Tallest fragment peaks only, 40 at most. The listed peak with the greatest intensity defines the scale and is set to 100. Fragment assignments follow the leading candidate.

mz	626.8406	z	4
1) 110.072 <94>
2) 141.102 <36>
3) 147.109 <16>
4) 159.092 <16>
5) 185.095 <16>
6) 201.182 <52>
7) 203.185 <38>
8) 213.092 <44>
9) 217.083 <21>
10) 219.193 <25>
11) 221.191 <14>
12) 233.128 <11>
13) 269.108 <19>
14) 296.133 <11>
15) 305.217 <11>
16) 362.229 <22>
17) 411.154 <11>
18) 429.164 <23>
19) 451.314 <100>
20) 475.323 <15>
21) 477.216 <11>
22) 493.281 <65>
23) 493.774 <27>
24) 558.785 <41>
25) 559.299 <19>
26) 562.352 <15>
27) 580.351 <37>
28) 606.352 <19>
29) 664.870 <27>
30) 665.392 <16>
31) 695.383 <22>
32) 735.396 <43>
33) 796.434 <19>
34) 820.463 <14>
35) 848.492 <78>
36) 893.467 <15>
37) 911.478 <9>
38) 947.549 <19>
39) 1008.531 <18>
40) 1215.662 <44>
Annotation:
* 451.314 = y1 +K[+304.2054]
* 580.351 = y2 +E
* 695.383 = y3 +D
* 796.434 = y4 +T
* 911.478 = y5 +D
* 1008.531 = y6 +P
* 362.229 = b1 +[+304.2054]-G
* 475.323 = b2 +L
* 606.352 = b3 +M
* 735.396 = b4 +E
* 848.492 = b5 +L
* 493.281 = b6^2 +H
* 1215.662 = b8 +MV
* 664.870 = b9^2 +L
* 562.352 = y2-H2O
* 893.467 = y5-H2O
* 217.083 = int DT
* 269.108 = int HM
* 429.164 = int PDTD
* 110.072 = Imm-H
Interpretation: [+304.2054]-GLMELHMVLPAPDTDEK[+304.2054], probability 99%
Chemical formula: C96[13C]14H182N26[15N]2O33S2
Calculated mass: 2503.3276 Da
Error: +2.3 ppm
Taxon: Homo sapiens
Residues the ladder does not order: M7-V8, P10-A11

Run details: Species of origin: Homo sapiens. Experimental condition: strain: Calu-3; material: cells. The protease used was trypsin. Spectra from TripleTOF 5600.